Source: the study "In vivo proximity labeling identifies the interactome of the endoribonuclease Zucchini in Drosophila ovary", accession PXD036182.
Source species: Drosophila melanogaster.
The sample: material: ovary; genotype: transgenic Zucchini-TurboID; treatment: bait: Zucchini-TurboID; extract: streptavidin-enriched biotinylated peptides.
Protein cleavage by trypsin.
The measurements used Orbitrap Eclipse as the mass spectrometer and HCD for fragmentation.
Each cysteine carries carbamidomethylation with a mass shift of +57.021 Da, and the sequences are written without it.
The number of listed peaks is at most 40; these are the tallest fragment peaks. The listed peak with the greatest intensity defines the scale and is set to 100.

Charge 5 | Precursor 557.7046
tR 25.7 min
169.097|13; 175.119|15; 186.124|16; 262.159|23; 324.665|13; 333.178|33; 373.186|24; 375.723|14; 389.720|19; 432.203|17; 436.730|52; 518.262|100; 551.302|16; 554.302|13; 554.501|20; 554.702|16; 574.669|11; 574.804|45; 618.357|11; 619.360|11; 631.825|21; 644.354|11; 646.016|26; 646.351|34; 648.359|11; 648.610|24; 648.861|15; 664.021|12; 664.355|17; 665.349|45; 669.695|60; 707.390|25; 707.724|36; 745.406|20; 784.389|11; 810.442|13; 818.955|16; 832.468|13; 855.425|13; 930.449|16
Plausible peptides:
1. GHRSLNLALRKEFNLYANVRPCR (prob. 0.90)
Mods: only the fixed ones
Formula: C121H198N42O32S
Mass error: -0.4 ppm
Backbone bonds with an ion: 10 of 22
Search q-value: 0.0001
Species: Drosophila melanogaster
Peak assignments: [(175.119, "y1"), (432.203, "y3"), (436.730, "y7++"), (518.262, "y8++"), (574.804, "y9++"), (631.825, "y10++"), (646.016, "y15+++"), (669.695, "y16+++"), (707.390, "y17+++"), (745.406, "y18+++"), (551.302, "b5"), (665.349, "b6"), (333.178, "b6++"), (389.720, "b7++"), (818.955, "b14++"), (784.389, "y6-NH3"), (855.425, "y7-NH3"), (324.665, "b6-NH3++"), (810.442, "b14-NH3++"), (554.302, "parent-NH3^5"), (554.501, "parent-NH3^5 iso1"), (554.702, "parent-NH3^5 iso2"), (646.351, "y15+++ iso1"), (707.724, "y17+++ iso1")]